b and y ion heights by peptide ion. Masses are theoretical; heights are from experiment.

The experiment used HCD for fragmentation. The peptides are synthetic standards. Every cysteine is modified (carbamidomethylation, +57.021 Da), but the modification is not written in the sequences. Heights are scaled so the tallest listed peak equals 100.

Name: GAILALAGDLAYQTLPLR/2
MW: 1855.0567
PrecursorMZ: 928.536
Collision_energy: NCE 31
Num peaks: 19
175.119 18 y1
242.150 34 b3
355.234 18 b4
385.256 67 y3
426.271 47 b5
498.340 15 y4
539.355 20 b6
599.388 10 y5
610.392 14 b7
727.446 13 y6
782.441 15 b9
890.509 29 y7
961.547 31 y8
1074.631 18 y9
1189.658 20 y10
1246.679 100 y11
1317.716 71 y12
1430.800 33 y13
1501.837 20 y14

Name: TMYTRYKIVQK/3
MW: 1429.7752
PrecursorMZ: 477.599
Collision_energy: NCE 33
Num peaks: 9
147.113 29 y1
233.095 14 b2
275.171 15 y2
374.240 13 y3
487.324 6 y4
518.319 15 y8++
599.851 100 y9++
665.371 27 y10++
778.482 3 y6

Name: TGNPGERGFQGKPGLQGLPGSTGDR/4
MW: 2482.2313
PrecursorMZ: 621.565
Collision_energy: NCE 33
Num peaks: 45
159.076 15 b2
175.119 11 y1
273.119 11 b3
290.146 1 y2
345.164 45 y7++
347.167 3 y3
370.172 1 b4
401.706 1 y8++
448.215 4 y4
458.717 1 b9++
461.584 1 y14+++
522.747 1 b10++
535.247 8 y5
561.285 1 b17+++
591.308 1 y18+++
592.269 23 y6
615.305 1 b12++
627.826 12 y13++
643.341 1 y19+++
686.356 1 y20+++
689.321 100 y7
691.873 1 y14++
705.363 15 y21+++
712.337 1 b7
720.384 1 y15++
732.038 5 b23+++
737.714 48 y22+++
770.380 2 b24+++
775.728 7 y23+++
794.735 7 y24+++
802.405 3 y8
812.913 1 b16++
841.424 6 b17++
859.427 11 y9
897.966 2 b18++
916.427 1 b9
987.485 4 y10
1044.486 2 b10
1097.554 1 b23++
1100.569 1 y11
1101.507 2 b11
1106.067 1 y22++
1157.591 2 y12
1229.602 2 b12
1254.644 5 y13

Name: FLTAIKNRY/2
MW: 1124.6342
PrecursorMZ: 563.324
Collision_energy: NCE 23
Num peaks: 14
182.081 39 y1
261.160 33 b2
362.207 13 b3
382.724 4 y6++
433.245 100 b4
433.248 100 y7++
452.225 19 y3
472.787 14 b8++
489.790 19 y8++
546.329 10 b5
580.320 32 y4
693.404 26 y5
764.441 25 y6
865.489 65 y7

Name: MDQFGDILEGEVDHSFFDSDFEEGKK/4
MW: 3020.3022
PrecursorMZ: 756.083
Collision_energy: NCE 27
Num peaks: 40
147.113 8 y1
247.075 32 b2
332.229 5 y3
369.195 9 y6++
375.133 49 b3
461.272 6 y4
470.225 12 y8++
522.202 9 b4
590.314 6 y5
601.272 7 y10++
658.290 14 y17+++
694.250 12 b6
701.304 13 y18+++
718.322 10 y12++
737.383 23 y6
738.999 31 y19+++
776.694 10 y20+++
786.852 12 y13++
807.334 21 b7
815.036 6 y21+++
834.043 31 y22+++
844.365 11 y14++
852.410 8 y7
883.066 29 y23+++
893.900 12 y15++
920.418 52 b8
925.752 7 y24+++
939.442 13 y8
958.421 16 y16++
964.095 6 y25+++
986.932 100 y17++
1041.941 7 b18++
1051.453 95 y18++
1054.469 6 y9
1107.995 63 y19++
1164.537 10 y20++
1201.537 8 y10
1222.050 8 y21++
1250.561 17 y22++
1324.095 9 y23++

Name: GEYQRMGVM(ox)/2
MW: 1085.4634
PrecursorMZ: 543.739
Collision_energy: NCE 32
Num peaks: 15
166.053 100 y1
187.071 20 b2
265.122 13 y2
322.143 5 y3
350.135 3 b3
411.682 1 b7++
450.707 11 y7++
453.184 6 y4
609.285 30 y5
634.294 15 b5
737.343 40 y6
765.335 7 b6
822.356 16 b7
900.407 40 y7
921.425 43 b8

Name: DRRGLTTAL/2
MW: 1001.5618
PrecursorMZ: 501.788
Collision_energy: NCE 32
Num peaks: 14
132.102 13 y1
203.139 14 y2
243.133 1 b4++
272.135 1 b2
299.675 1 b5++
304.187 2 y3
350.198 5 b6++
400.722 10 b7++
405.234 3 y4
428.236 3 b3
436.241 18 b8++
444.275 100 y8++
731.441 3 y7
871.474 1 b8

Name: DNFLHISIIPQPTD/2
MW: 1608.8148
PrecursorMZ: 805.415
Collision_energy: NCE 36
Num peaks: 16
134.045 1 y1
230.077 7 b2
235.092 25 y2
332.145 100 y3
377.146 14 b3
460.204 2 y4
490.230 6 b4
557.257 9 y5
627.289 44 b5
670.341 2 y6
740.373 27 b6
827.405 23 b7
940.489 10 b8
1053.573 11 b9
1150.625 1 b10
1278.684 1 b11